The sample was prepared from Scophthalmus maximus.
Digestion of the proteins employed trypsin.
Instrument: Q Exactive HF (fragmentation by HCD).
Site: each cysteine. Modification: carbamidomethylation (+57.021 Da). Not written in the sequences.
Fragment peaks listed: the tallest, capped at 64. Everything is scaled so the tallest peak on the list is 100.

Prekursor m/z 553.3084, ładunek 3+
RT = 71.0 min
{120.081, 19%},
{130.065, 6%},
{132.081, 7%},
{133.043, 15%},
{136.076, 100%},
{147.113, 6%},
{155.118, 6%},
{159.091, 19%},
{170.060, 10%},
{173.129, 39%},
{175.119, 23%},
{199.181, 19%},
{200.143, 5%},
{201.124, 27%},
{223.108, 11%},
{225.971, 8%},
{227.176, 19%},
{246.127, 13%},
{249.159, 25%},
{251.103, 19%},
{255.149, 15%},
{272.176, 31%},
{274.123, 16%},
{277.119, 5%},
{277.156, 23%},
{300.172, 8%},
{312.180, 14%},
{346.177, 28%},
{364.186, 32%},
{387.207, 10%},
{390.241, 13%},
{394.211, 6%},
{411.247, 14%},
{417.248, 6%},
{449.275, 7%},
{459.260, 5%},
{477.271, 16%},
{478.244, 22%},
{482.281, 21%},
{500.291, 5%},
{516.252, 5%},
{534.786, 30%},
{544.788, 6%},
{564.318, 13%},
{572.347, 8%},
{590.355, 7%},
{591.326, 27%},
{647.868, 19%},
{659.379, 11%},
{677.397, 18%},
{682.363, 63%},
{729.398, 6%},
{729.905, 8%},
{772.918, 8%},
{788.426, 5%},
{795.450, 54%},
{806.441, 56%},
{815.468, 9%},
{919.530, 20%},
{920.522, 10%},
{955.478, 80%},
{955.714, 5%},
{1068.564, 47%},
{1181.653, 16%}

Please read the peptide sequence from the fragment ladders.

The precursor's neutral mass is 1656.903 Da, given m/z 553.3084 and charge 3+.

y series, C-terminal end first, starting from the mass of water plus a proton (19.018):
y1 175.119: +156.101 = R
y2 312.180: +137.061 = H
y3 411.247: +99.067 = V
y4 482.281: +71.034 = A
y6 682.363: +200.082 = a gap that may be A + E (this step gives no order)
y7 795.450: +113.087 = L/I
y8 955.478: +160.028 = C(+57.02)
y9 1068.564: +113.086 = L/I
y10 1181.653: +113.089 = L/I
MH+ - last y ion: 476.26 = residues not identified by this step

Start at 1.007 (a proton) and follow the b series from the N-terminus:
b2 201.124: +200.117 = a gap that may be L/I + S, or T + V (this step gives no order)
b3 364.186: +163.062 = Y
b4 477.271: +113.085 = L/I
b5 590.355: +113.084 = L/I

What the steps support is [gap 200.117]YLLLCL[gap 200.082]AVHR; they leave the rest open. Any L could be I.

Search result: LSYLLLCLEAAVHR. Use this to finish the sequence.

200.117: LS, 200.116 by calculation
200.082: EA, 200.080 by calculation
The whole peptide comes to 1656.902 Da, against 1656.903 measured.

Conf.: 99%
Marked peaks:
C(cam) immonium: 133.043
Y immonium: 136.076
a(2)+: 173.129
y(1)+: 175.119
internal-LL-CO: 199.181
b(2)+: 201.124
internal-SY-CO: 223.108
internal-LL: 227.176
internal-LC-CO: 246.127
internal-YL-CO: 249.159
internal-SY: 251.103
internal-LC: 274.123
internal-YL: 277.156
y(2)+: 312.180
b(3)-H2O+: 346.177
b(3)+: 364.186
internal-LLC: 387.207
internal-YLL: 390.241
y(3)+: 411.247
a(4)+: 449.275
b(4)-H2O+: 459.260
b(4)+: 477.271
y(8)++: 478.244
y(4)+: 482.281
internal-LLLC: 500.291
internal-LCLE: 516.252
y(9)++: 534.786
b(5)-H2O+: 572.347
b(5)+: 590.355
y(10)++: 591.326
y(11)++: 647.868
y(6)+: 682.363
y(12)++: 729.398
y(12)++ isotope: 729.905
y(13)++: 772.918
y(7)+: 795.450
y(8)+: 955.478
y(9)+: 1068.564
y(10)+: 1181.653